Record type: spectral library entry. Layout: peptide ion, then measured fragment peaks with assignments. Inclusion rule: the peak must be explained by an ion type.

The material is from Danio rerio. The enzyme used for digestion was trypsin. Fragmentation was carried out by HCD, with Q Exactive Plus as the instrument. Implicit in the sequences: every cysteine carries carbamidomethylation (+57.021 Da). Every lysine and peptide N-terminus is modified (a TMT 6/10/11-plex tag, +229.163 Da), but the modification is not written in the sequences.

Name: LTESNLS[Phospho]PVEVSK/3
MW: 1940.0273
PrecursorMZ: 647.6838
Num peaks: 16
230.169 47 tag ion
326.170 9 internal PVE
343.253 13 b_1
376.274 55 y_1
463.306 100 y_2
562.374 71 y_3
573.344 13 b_3
660.374 15 b_4
673.405 11 y_4-H2O
691.417 75 y_4
746.420 6 a_5
756.404 6 b_5-H2O
774.417 44 b_5
790.484 28 y_5
887.494 8 b_6
956.520 37 b_7-H3PO4
Certainty: 99%

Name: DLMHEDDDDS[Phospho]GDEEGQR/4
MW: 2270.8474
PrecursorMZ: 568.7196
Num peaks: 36
102.055 44 imm(E)
110.071 41 imm(H)
112.087 5 imm(R-NH3)
158.092 6 y_1-NH3
175.119 37 y_1
186.087 7 internal GQ
230.170 6 tag ion
245.076 11 internal ED
286.151 11 y_2-NH3
303.177 9 y_2
343.172 14 y_3-NH3
345.197 16 b_1
360.198 100 y_3
363.693 17 b_4^2
428.214 14 b_5^2
458.281 17 b_2
471.230 13 y_4-H2O
485.728 22 b_6^2
489.241 64 y_4
543.241 34 b_7^2
561.326 5 a_3
589.321 45 b_3
591.750 6 b_8-H2O^2
600.272 29 y_5-H2O
600.755 48 b_8^2
618.284 29 y_5
649.261 9 b_9-H2O^2
658.268 22 b_9^2
692.779 9 b_10-H3PO4^2
721.290 22 b_11-H3PO4^2
726.380 17 b_4
733.309 11 y_6
778.803 55 b_12-H3PO4^2
843.323 7 b_13-H3PO4^2
855.422 7 b_5
1085.474 5 b_7
Certainty: 99%

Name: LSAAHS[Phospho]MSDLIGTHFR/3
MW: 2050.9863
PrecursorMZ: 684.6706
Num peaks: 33
110.071 100 imm(H)
120.080 6 imm(F)
175.118 27 y_1
230.169 35 tag ion
322.186 10 y_2
343.252 6 b_1
355.211 18 b_5^2
389.722 76 b_6-H3PO4^2
430.283 8 b_2
438.710 18 b_6^2
455.242 17 b_7-H3PO4^2
459.243 8 y_3
473.325 7 a_3
498.758 10 b_8-H3PO4^2
501.320 24 b_3
538.739 6 b_8-H2O^2
544.362 9 a_4
556.271 83 b_9-H3PO4^2
560.291 9 y_4
572.357 78 b_4
596.253 7 b_9-H2O^2
605.258 35 b_9^2
612.812 20 b_10-H3PO4^2
617.312 59 y_5
652.006 85 precursor-H3PO4^3
691.831 11 y_12-H3PO4^2
709.417 8 b_5
730.395 37 y_6
843.479 31 y_7
958.504 17 y_8
1045.536 28 y_9
1176.576 11 y_10
1245.596 16 y_11-H3PO4
Certainty: 99%

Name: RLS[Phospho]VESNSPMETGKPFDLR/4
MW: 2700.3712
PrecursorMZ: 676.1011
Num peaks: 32
102.055 5 imm(E)
120.080 5 imm(F)
175.118 15 y_1
193.638 4 b_1^2
230.169 16 tag ion
271.175 4 y_2-NH3
284.690 22 b_3-H3PO4^2
288.201 100 y_2
334.224 12 b_4-H3PO4^2
360.152 3 internal PFD
398.744 13 b_5-H3PO4^2
442.261 3 b_6-H3PO4^2
447.733 12 b_5^2
482.242 3 b_6-H2O^2
499.280 5 b_7-H3PO4^2
542.797 12 b_8-H3PO4^2
581.838 7 y_8^2
582.780 6 b_8-H2O^2
591.785 3 b_8^2
646.359 6 y_9^2
647.348 21 y_5
651.601 60 precursor-H3PO4^4
651.852 56 precursor-H3PO4^4 M+1
671.592 3 precursor-H2O^4
671.842 7 precursor-NH3^4
711.878 5 y_10^2
721.365 6 b_11-H3PO4^2
760.405 19 y_11^2
803.922 6 y_12^2
805.389 6 b_17^3
860.942 6 y_13^2
904.457 9 y_14^2
Certainty: 99%